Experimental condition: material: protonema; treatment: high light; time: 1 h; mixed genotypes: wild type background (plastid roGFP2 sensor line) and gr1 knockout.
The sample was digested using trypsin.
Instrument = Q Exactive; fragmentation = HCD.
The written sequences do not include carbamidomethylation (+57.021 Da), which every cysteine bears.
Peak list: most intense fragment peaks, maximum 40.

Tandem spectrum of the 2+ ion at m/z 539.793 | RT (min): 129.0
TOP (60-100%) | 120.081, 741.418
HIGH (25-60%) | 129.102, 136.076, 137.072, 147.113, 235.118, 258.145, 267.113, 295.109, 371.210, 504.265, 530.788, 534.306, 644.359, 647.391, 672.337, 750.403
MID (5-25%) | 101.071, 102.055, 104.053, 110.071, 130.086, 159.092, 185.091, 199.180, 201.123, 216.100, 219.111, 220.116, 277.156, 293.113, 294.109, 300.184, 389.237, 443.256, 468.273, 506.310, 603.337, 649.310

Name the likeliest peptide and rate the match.
QSIFVDLEK
Est. probability: 99%

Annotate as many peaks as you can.
a1 101.071, imm(E) 102.055, imm(F) 120.081, y1-H2O 129.102, y1-NH3 130.086, y1 147.113, b2 216.100, y2-H2O 258.145, y3 389.237, y4 504.265, p-H2O++ 530.788, y5 603.337, b6-H2O 672.337, y6 750.403

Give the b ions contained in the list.
b2.

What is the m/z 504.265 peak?
That's y4 at m/z 504.265, in other words the last 4 residues (DLEK), charge 1+.

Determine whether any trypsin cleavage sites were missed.
No, none.